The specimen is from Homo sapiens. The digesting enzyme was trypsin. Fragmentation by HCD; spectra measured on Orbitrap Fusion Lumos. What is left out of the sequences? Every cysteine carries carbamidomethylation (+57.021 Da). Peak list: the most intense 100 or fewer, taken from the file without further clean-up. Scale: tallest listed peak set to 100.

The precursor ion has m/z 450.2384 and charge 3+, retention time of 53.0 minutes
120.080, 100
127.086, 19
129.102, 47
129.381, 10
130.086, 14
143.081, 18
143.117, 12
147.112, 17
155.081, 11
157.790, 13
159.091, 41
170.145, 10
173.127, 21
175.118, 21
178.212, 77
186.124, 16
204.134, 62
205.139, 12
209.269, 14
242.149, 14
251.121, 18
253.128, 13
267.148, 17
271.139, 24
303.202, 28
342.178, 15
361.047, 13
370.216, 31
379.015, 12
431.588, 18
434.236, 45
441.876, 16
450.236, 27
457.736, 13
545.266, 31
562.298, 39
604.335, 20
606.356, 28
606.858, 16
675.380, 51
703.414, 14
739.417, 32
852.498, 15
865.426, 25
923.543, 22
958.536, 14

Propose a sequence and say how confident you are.
AAVK(gg)GDGFWVGK - very high, 99%

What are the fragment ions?
120.080 [immonium F]; 129.102 [y1-H2O]; 130.086 [y1-NH3]; 143.081 [b2]; 147.112 [y1]; 159.091 [immonium W]; 186.124 [y2-H2O]; 204.134 [y2]; 205.139 [y2 isotope]; 242.149 [b3]; 303.202 [y3]; 450.236 [prec(3+)]

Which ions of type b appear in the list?
b2 and b3.

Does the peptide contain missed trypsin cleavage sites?
Zero.

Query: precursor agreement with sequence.
Theoretical m/z = 450.2385, thus error = -0.1 ppm.